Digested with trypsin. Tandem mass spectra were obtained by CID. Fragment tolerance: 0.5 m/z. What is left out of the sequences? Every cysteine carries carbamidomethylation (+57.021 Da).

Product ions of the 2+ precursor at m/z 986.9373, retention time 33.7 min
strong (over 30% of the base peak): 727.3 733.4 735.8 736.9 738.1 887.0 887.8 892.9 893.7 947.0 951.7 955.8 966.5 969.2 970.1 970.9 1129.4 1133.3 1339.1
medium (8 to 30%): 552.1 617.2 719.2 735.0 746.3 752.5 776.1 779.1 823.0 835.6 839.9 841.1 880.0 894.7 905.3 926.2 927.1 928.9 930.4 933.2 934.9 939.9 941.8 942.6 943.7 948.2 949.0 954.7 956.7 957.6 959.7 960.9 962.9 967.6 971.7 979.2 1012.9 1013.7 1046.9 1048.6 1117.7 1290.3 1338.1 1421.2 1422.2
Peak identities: 617.2 = y5 | 1133.3 = y10 | 887.0 = y15 2+ | 552.1 = b5 | 966.5 = b9-H2O | 967.6 = b9-H2O isotope
Best candidate: SLHDVCQSGQEDEEALR (fairly confident)
PTMs: only the fixed ones
Formula: C78H125N25O33S
Calculated mass: 1971.8592 Da
Error: +0.4 ppm
Matched intensity: 12%
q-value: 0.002
Order not shown by the fragments: S1-L2, H3-V5, C6-Q7, S8-D12, E13-R17